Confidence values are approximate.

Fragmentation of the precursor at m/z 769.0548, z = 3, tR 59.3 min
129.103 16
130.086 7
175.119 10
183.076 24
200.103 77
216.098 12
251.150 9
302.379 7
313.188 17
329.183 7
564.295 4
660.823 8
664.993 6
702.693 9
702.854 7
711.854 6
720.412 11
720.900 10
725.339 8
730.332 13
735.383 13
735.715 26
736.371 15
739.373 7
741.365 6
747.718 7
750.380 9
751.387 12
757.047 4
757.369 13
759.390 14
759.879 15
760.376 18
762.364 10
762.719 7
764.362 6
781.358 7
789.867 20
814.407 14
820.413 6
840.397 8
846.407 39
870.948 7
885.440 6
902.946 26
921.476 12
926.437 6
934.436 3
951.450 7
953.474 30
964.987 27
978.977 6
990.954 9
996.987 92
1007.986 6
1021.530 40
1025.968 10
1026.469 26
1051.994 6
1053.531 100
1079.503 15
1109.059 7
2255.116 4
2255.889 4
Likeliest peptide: AQLSTILEEEKAQQEERM(+15.99)R - 99%
Modifications: oxidation on M18; Chemical formula: C94H161N29O36S; Calculated mass: 2304.1380 Da; Matched intensity: 60%; From protein: Focal adhesion kinase 1 (PTK2, Q05397); Protein positions: 674-692; Observed mass: 2304.143 Da; Order taken from the database: A1-Q2, E10-M18
Matched peaks: 175.119 is y1 | 660.823 is y10²⁺ | 725.339 is y11²⁺ | 789.867 is y12²⁺ | 846.407 is y13²⁺ | 902.946 is y14²⁺ | 953.474 is y15²⁺ | 996.987 is y16²⁺ | 664.993 is y16³⁺ | 1053.531 is y17²⁺ | 702.693 is y17³⁺ | 200.103 is b2 | 313.188 is b3 | 781.358 is y12-NH3²⁺ | 814.407 is y13-CH4SO²⁺ | 870.948 is y14-CH4SO²⁺ | 921.476 is y15-CH4SO²⁺ | 964.987 is y16-CH4SO²⁺ | 1021.530 is y17-CH4SO²⁺ | 1109.059 is y18-NH3²⁺ | 183.076 is b2-NH3 | 747.718 is precursor-CH4SO³⁺ | 329.183 is int. QLS

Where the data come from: Species sampled: Homo sapiens. Sample conditions: material: cultured breast cancer cells. The peptides result from digestion with trypsin. Acquired with HCD fragmentation.